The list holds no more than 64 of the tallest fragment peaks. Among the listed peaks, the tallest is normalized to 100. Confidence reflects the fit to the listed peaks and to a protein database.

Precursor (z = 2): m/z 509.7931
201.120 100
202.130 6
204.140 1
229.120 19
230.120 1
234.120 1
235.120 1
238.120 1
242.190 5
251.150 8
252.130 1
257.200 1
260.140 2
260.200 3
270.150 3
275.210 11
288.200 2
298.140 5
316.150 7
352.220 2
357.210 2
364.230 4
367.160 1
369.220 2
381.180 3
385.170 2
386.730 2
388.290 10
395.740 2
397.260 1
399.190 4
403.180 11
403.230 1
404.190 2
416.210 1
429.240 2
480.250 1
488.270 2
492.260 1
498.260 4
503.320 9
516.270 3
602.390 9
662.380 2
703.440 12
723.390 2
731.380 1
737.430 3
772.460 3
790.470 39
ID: DLSTVDLKK, 99%
Modifications: none | Molecular formula: C44H79N11O16 | Error: +1.0 ppm | Share of listed intensity explained: 76% | Backbone bonds with an ion: 6 of 8 | Protein: Mesencephalic astrocyte-derived neurotrophic factor (Manf, P0C5H9) | Location: 123-131 | Organism: Rattus norvegicus | Observed mass: 1017.572 Da | Stretches of unproven order: D1-L2
Fragment annotation:
y2 275.21
y3 388.29
y4 503.32
y5 602.39
y6 703.44
y6++ 352.22
y7 790.47
y7++ 395.74
b2 229.12
b3 316.15
b5 516.27
y2-H2O 257.20
y7-H2O 772.46
y7-H2O++ 386.73
b3-H2O 298.14
b4-H2O 399.19
b5-H2O 498.26
a2 201.12
a5 488.27

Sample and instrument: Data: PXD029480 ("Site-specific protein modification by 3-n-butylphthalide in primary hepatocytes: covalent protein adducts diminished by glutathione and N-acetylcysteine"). The material is from Rattus norvegicus. Proteolysis was carried out with trypsin. MS/MS acquired on Q Exactive HF-X.